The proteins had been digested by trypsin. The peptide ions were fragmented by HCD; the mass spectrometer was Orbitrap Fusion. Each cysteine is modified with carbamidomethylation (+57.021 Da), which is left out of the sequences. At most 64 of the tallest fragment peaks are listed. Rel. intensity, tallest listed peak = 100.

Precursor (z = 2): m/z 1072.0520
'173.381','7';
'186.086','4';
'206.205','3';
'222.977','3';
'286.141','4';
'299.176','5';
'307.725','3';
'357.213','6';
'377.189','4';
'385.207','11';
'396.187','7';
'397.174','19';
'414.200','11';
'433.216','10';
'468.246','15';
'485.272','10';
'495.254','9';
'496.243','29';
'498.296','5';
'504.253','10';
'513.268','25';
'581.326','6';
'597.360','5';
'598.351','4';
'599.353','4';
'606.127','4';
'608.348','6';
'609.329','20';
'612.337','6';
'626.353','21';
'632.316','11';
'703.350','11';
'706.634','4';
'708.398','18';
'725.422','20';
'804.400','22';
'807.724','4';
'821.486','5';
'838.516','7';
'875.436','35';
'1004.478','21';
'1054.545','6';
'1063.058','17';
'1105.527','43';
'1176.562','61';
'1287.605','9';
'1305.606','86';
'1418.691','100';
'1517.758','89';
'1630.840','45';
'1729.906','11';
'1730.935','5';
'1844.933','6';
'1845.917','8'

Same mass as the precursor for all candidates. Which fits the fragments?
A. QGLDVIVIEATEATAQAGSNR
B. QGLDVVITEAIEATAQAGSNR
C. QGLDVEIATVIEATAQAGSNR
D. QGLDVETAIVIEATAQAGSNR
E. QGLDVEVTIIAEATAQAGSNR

Answer: A (QGLDVIVIEATEATAQAGSNR). A count of matched b and y ions gives 21 for A, 17 for B, 14 for C, 14 for D and 14 for E.

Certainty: 99%
Marked peaks:
ion	m/z
b2	186.086
int(GLD)	286.141
b3	299.176
int(GLDV)	385.207
b4-H2O	396.187
b4-NH3	397.174
b4	414.200
y4	433.216
a5	485.272
b5-H2O	495.254
b5-NH3	496.243
y5	504.253
b5	513.268
b6-H2O	608.348
b6-NH3	609.329
b6	626.353
y6	632.316
y7	703.350
b7-NH3	708.398
b7	725.422
y8	804.400
b8-NH3	821.486
y9	875.436
y10	1004.478
prec-H2O++	1063.058
y11	1105.527
y12	1176.562
y13-H2O	1287.605
y13	1305.606
y14	1418.691
y15	1517.758
y16	1630.840
y17	1729.906
y18	1844.933